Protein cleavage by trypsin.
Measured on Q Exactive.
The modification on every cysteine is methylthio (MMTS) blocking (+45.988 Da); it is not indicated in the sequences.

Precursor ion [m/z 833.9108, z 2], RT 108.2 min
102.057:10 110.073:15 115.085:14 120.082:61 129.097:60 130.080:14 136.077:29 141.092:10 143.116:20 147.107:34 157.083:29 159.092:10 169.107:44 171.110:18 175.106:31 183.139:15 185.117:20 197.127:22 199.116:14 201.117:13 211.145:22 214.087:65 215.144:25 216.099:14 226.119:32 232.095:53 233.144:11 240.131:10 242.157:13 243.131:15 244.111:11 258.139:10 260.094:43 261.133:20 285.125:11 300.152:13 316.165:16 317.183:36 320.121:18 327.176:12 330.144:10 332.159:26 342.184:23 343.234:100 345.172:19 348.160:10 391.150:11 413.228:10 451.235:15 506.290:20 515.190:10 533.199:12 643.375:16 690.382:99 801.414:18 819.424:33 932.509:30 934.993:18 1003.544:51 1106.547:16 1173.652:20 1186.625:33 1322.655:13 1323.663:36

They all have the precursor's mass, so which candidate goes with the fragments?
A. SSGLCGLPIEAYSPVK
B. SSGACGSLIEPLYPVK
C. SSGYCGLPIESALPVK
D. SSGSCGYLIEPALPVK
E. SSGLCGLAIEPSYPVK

Answer: E

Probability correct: 0.99
Peak annotations: 136.077: Imm-Y, 232.095: b3, 317.183: a4, 343.234: y3, 345.172: b4, 391.150: CGLA internal, 690.382: y6, 801.414: y7-H2O, 819.424: y7, 932.509: y8, 1003.544: y9, 1173.652: y11, 1322.655: y12